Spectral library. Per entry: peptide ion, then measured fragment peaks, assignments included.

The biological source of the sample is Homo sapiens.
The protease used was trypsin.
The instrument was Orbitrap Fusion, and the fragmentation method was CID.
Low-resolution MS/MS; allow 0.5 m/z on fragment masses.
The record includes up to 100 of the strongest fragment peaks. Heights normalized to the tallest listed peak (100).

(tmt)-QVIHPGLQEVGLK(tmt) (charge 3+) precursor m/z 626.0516
* {230.3, 1}
* {350.3, 2}
* {376.3, 5} [y(1)]
* {396.3, 2}
* {424.2, 2}
* {428.0, 1}
* {431.5, 4} [b(6)++]
* {441.8, 1}
* {442.7, 1}
* {457.4, 1}
* {460.3, 24}
* {461.4, 6}
* {462.3, 1}
* {474.0, 3}
* {488.0, 5} [b(7)++]
* {489.5, 3} [y(2)]
* {515.5, 2}
* {525.3, 1}
* {537.9, 1}
* {546.4, 12} [y(3)]
* {547.4, 2} [y(3) iso1]
* {552.1, 7} [b(8)++]
* {554.9, 2}
* {557.2, 2}
* {570.4, 4} [b(3)]
* {571.4, 1} [b(3) iso1]
* {576.9, 6}
* {579.3, 1}
* {585.6, 24} [y(9)++]
* {589.1, 9}
* {599.6, 1}
* {602.4, 2}
* {603.3, 3}
* {604.7, 4}
* {607.6, 1}
* {608.4, 1}
* {612.1, 1}
* {614.6, 2}
* {616.5, 9} [b(9)++]
* {637.8, 3}
* {645.4, 8} [y(4)]
* {646.6, 2} [y(4) iso1]
* {649.0, 2}
* {652.1, 6}
* {666.1, 11} [b(10)++]
* {675.1, 8}
* {679.5, 2} [a(4)]
* {680.3, 2}
* {681.2, 100}
* {694.5, 5} [b(11)++]
* {699.2, 6}
* {700.4, 2}
* {706.5, 1}
* {707.6, 19} [b(4)]
* {719.7, 1}
* {751.0, 3}
* {774.4, 4}
* {781.7, 2}
* {782.9, 1}
* {788.0, 1}
* {859.5, 2}
* {860.5, 2}
* {861.5, 3} [b(6)]
* {902.3, 2}
* {903.5, 3}
* {904.4, 1}
Confidence: 0.99

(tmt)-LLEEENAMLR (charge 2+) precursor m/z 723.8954
* {230.3, 7}
* {245.4, 14}
* {315.4, 4}
* {343.3, 7}
* {376.3, 4}
* {456.3, 7} [b(2)]
* {473.5, 5}
* {515.0, 6}
* {585.3, 8} [b(3)]
* {586.2, 3}
* {587.4, 7}
* {595.2, 4}
* {596.4, 6}
* {601.0, 10}
* {602.3, 4}
* {604.4, 12} [y(5)]
* {605.5, 3} [y(5) iso1]
* {621.3, 3}
* {634.8, 6}
* {635.7, 4}
* {640.5, 3}
* {641.4, 4}
* {642.4, 5}
* {647.8, 7}
* {649.1, 5}
* {652.4, 6}
* {656.0, 4}
* {657.3, 9}
* {662.1, 3}
* {663.9, 4}
* {665.2, 5}
* {667.5, 3}
* {669.9, 5}
* {670.9, 6}
* {675.6, 4}
* {679.1, 5}
* {680.4, 4}
* {682.2, 5}
* {682.8, 3}
* {684.6, 5}
* {686.1, 4}
* {688.7, 100}
* {690.9, 8}
* {691.9, 16}
* {693.1, 7}
* {696.1, 9} [b(4)-H2O]
* {696.9, 13}
* {697.6, 8}
* {698.4, 4}
* {699.6, 5}
* {700.8, 6}
* {702.3, 44}
* {703.5, 10}
* {704.6, 6}
* {705.6, 19}
* {706.3, 12}
* {707.1, 4}
* {707.9, 10}
* {709.0, 7}
* {709.6, 5}
* {711.8, 7}
* {712.7, 8}
* {713.4, 5}
* {714.6, 32} [parent-H2O++]
* {715.6, 25}
* {732.2, 4}
* {733.2, 8} [y(6)]
* {741.7, 4}
* {765.3, 4}
* {766.6, 20}
* {777.4, 3}
* {782.3, 3}
* {797.9, 5}
* {843.3, 12} [b(5)]
* {844.4, 4} [b(5) iso1]
* {853.5, 4}
* {858.5, 7}
* {859.4, 3}
* {860.4, 4}
* {862.1, 7}
* {863.0, 6}
* {876.9, 4}
* {888.7, 6}
* {905.8, 4}
* {957.1, 5}
* {962.0, 4}
* {971.1, 8}
* {979.2, 4}
* {991.3, 11} [y(8)]
* {1028.2, 9} [b(7)]
* {1104.3, 15} [y(9)]
* {1158.4, 48}
* {1159.3, 18}
* {1217.4, 4}
* {1272.5, 6} [b(9)]
* {1288.4, 5}
* {1289.4, 9}
* {1290.5, 8}
* {1291.4, 7}
* {1292.5, 11}
Confidence: 0.99